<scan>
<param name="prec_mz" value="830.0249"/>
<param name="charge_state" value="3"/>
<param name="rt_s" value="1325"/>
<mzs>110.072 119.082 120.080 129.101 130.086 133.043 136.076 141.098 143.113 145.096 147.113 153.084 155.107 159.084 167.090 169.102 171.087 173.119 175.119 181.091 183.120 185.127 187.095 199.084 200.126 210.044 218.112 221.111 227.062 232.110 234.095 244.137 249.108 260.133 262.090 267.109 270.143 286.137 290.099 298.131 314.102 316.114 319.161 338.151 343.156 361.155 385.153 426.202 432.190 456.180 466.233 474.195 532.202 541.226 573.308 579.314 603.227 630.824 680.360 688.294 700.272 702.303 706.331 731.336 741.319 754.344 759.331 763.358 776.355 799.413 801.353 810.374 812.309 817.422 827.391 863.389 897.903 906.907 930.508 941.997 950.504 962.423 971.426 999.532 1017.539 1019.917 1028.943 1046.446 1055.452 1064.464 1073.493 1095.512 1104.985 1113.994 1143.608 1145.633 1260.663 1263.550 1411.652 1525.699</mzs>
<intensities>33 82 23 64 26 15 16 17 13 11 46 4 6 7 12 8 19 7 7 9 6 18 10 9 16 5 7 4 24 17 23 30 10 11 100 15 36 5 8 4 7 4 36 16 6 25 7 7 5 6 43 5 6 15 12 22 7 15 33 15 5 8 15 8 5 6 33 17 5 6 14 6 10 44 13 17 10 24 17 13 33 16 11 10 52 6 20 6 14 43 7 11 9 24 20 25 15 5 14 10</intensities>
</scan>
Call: TC(+57.02)VADESAENC(+47.98)DKSLHTLFGDK - 0.90
Mods: carbamidomethylation on C2 and trioxidation on C11
Mass error: -0.0 ppm
Explained intensity: 54%
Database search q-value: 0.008
Protein match: Albumin (ALB, P02768)
Position in protein: 76-97
Neutral mass: 2487.053 Da
Peaks accounted for: 147.113 is y1+, 319.161 is y3+, 466.233 is y4+, 579.314 is y5+, 680.360 is y6+, 817.422 is y7+, 930.508 is y8+, 1017.539 is y9+, 1145.633 is y10+, 1260.663 is y11+, 1411.652 is y12+, 706.331 is y12++, 1525.699 is y13+, 763.358 is y13++, 863.389 is y15++, 906.907 is y16++, 971.426 is y17++, 1028.943 is y18++, 1064.464 is y19++, 1113.994 is y20++, 262.090 is b2+, 361.155 is b3+, 432.190 is b4+, 129.101 is y1-H2O+, 130.086 is y1-NH3+, 799.413 is y7-H2O+, 999.532 is y9-H2O+, 754.344 is y13-H2O++, 897.903 is y16-H2O++, 962.423 is y17-H2O++, 1055.452 is y19-H2O++, 1104.985 is y20-H2O++, 234.095 is a2+, 316.114 is internal-ADE, 110.072 is imm. H, 120.080 is imm. F, 133.043 is imm. C(cam)

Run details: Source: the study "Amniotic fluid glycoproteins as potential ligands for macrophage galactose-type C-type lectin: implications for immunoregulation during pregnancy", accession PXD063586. Sampled organism(s): Homo sapiens. Sample conditions: material: amniotic fluid. Proteins were digested with trypsin. Note that the instrument was Orbitrap Exploris 480.